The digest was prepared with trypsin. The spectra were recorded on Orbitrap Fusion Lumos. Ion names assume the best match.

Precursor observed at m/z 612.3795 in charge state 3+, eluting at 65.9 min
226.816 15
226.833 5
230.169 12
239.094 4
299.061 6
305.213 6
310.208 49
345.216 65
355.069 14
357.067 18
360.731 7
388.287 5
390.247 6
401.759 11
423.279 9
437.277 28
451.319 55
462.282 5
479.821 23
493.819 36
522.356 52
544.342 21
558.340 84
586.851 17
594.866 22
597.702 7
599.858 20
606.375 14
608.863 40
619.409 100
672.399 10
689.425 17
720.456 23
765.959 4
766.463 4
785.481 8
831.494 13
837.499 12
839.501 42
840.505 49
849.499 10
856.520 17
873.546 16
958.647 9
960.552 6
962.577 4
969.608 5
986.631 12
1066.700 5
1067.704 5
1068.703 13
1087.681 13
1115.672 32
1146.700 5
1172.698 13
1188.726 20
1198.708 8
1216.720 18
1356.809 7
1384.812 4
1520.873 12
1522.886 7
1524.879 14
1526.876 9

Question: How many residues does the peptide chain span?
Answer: It has 11 residues.

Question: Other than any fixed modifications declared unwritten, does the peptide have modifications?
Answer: Yes, the following: a TMTpro tag on the N-terminus and a TMTpro tag on K11.

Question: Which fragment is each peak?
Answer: 305.213 = cleaved tag; 310.208 = y3++; 345.216 = b3++; 360.731 = y4++; 401.759 = b4++; 437.277 = b5++; 451.319 = y1; 493.819 = b6++; 522.356 = y2; 558.340 = b7++; 599.858 = b8-H2O++; 606.375 = parent-H2O+++; 608.863 = b8++; 619.409 = y3; 672.399 = b3-NH3; 689.425 = b3; 720.456 = y4; 785.481 = b4-NH3; 831.494 = y5-H2O; 849.499 = y5; 856.520 = b5-NH3; 873.546 = b5; 962.577 = y6; 969.608 = b6-NH3; 986.631 = b6; 1087.681 = a7; 1115.672 = b7; 1146.700 = y8; 1188.726 = a8; 1198.708 = b8-H2O; 1216.720 = b8; 1356.809 = y10-H2O; 1384.812 = b10

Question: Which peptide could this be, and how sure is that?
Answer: [+304.2071]-RLDLALETPAK[+304.2071] (99%)